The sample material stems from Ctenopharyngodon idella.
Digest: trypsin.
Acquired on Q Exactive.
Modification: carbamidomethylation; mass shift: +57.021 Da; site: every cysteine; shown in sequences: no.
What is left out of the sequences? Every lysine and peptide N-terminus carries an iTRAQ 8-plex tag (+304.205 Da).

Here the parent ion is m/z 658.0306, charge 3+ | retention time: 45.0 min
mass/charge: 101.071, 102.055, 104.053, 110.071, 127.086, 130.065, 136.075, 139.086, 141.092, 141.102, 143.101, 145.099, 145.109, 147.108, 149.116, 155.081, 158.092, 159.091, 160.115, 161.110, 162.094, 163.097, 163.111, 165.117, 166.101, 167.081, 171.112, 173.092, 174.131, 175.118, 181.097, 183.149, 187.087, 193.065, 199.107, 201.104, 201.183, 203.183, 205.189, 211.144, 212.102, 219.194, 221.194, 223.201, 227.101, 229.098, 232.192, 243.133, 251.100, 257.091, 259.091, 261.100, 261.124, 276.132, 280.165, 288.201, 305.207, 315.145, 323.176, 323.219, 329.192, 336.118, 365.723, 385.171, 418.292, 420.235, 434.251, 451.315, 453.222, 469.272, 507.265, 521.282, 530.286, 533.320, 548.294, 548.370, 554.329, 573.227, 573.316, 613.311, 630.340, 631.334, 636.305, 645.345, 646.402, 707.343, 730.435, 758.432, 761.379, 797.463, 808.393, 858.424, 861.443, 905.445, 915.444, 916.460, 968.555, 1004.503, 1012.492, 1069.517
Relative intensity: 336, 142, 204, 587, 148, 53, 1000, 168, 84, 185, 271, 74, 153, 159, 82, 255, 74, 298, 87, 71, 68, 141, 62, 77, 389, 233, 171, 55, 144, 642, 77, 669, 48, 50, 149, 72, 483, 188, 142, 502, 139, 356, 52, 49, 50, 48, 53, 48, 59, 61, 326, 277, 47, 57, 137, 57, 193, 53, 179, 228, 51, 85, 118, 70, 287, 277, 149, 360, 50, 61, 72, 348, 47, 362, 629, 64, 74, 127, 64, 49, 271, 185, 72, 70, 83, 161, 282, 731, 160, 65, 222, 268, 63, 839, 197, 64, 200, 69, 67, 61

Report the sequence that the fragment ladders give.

Given a precursor m/z of 658.0306 and a charge of 3+, the neutral mass equals 1971.070 Da.

Reading from the C-terminal end, the y series starts at water plus a proton (19.018):
y1 175.118: +156.100 = R
y 521.282: +346.164 = a gap that this step does not resolve
y 636.305: +115.023 = D
y 707.343: +71.038 = A
y 808.393: +101.050 = T
y 905.445: +97.052 = P
y 1004.503: +99.058 = V
The last y ion falls 967.57 short of MH+, which corresponds to a gap that this step does not resolve

b series (read from the N-terminus; start 1.007, a proton):
b1 434.251: +433.244 = a gap consistent with E, after taking off the terminal +304.21
b 548.294: +114.043 = a gap consistent with N, or G + G
b 645.345: +97.051 = P
b 758.432: +113.087 = L/I
b 968.555: +210.123 = a gap that fits L/I + P (order open)

Partial sequence: [433.244 Da][114.043 Da]PL[210.123 Da]VPTAD[346.164 Da]R. Read L as L or I.

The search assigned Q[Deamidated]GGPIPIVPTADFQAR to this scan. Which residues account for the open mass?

Gap 433.244 -> [iTRAQ8plex]-Q[Deamidated] (433.248)
Gap 114.043 -> GG (114.043)
Gap 210.123 -> PI (210.137)
Gap 346.164 -> FQA (346.164)
Total: 1971.073 Da calculated, 1971.070 Da from the precursor.

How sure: confident, 99%
Peak identities:
- 175.118: y1
- 521.282: y4
- 636.305: y5
- 707.343: y6
- 808.393: y7
- 905.445: y8
- 453.222: y8(2+)
- 1004.503: y9
- 434.251: b1
- 548.294: b3
- 645.345: b4
- 758.432: b5
- 968.555: b7
- 158.092: y1-NH3
- 530.286: b3-H2O
- 730.435: a5
- 212.102: internal GGP
- 385.171: internal PTAD
- 101.071: imm Q